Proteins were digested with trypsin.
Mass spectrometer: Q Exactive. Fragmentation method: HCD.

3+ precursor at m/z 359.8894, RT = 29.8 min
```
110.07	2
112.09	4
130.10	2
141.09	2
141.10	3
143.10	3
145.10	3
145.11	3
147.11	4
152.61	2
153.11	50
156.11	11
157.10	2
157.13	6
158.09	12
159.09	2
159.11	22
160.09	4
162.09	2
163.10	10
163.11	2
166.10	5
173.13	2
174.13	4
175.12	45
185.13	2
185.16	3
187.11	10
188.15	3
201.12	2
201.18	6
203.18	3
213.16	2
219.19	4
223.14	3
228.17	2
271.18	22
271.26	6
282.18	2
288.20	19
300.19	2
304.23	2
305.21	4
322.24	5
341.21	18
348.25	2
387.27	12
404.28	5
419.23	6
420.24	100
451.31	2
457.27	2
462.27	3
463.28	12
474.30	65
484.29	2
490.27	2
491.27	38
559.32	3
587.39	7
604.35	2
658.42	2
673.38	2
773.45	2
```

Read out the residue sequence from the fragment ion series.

The 3+ precursor at m/z 359.8894 corresponds to a neutral mass of 1076.646 Da.

y ladder, read from the C-terminal end, beginning with water plus a proton (19.018):
y1 175.12: +156.10 = R
y2 288.20: +113.08 = L/I
y3 387.27: +99.07 = V
y4 474.30: +87.03 = S
y5 587.39: +113.09 = L/I
y6 658.42: +71.03 = A
Delta (MH+ - last y): 419.23 = D with the terminal +304.21

b series, read from the N-terminus, beginning at a proton (1.007):
b1 420.24: +419.23 = D with the terminal +304.21
b2 491.27: +71.03 = A
b3 604.35: +113.08 = L/I

It matches (+304.21)-DALSVLR, which is 1076.650 Da by calculation. These steps cannot tell L from I.

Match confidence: near certain
Peak labels:
Imm-R-NH3	112.09
int. AL-CO	157.13
y1-NH3	158.09
int. SV-CO	159.11
int. LS-CO	173.13
y1	175.12
int. AL	185.13
int. VL-CO	185.16
int. SV	187.11
int. LS	201.12
int. VL	213.16
y2-NH3	271.18
int. LSV-H2O	282.18
y2	288.20
int. LSV	300.19
cleaved tag	305.21
y3	387.27
b1	420.24
y4-NH3	457.27
a2	463.28
y4	474.30
b2	491.27
y5	587.39
b3	604.35
y6	658.42
b4-H2O	673.38